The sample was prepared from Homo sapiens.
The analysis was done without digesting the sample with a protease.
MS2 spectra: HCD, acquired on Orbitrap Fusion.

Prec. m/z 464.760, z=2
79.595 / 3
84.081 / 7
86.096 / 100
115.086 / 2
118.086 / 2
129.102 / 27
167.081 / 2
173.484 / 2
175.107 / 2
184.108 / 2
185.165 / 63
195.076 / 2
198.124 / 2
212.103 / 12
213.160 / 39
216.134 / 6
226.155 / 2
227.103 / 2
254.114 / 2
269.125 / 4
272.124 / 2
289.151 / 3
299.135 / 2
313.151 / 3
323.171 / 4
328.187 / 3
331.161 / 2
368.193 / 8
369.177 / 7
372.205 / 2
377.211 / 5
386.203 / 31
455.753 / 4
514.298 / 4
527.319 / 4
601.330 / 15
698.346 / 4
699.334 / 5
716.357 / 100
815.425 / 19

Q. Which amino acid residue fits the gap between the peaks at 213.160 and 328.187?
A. The step is 115.027; aspartate (D) has residue mass 115.027 and matches it.

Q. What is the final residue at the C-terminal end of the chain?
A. V, that is, valine.

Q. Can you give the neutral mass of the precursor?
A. That works out to 927.505 Da: (m/z − 1.00728) × 2.

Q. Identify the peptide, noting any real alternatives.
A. IVDSKPNGV (prob. 99%)

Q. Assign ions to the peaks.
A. 118.086 (y1), 175.107 (y2), 289.151 (y3), 386.203 (y4), 514.298 (y5), 601.330 (y6), 716.357 (y7), 815.425 (y8), 213.160 (b2), 328.187 (b3), 272.124 (y3-NH3), 368.193 (y4-H2O), 369.177 (y4-NH3), 698.346 (y7-H2O), 699.334 (y7-NH3), 185.165 (a2), 455.753 (prec-H2O^2), 184.108 (int PN-CO), 198.124 (int SK-H2O), 212.103 (int PN), 216.134 (int SK), 226.155 (int KP), 269.125 (int PNG), 313.151 (int DSK-H2O), 331.161 (int DSK), 84.081 (immonium K-NH3), 86.096 (immonium L/I)

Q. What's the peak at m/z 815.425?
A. It is y8 at m/z 815.425: the last 8 residues (VDSKPNGV), charge 1+.

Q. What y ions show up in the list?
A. y1, y2, y3, y4, y5, y6, y7 and y8.

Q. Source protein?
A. HMG domain-containing protein 3 (HMGXB3, Q12766), residues 1207 to 1215.

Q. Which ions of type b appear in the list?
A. b2 and b3.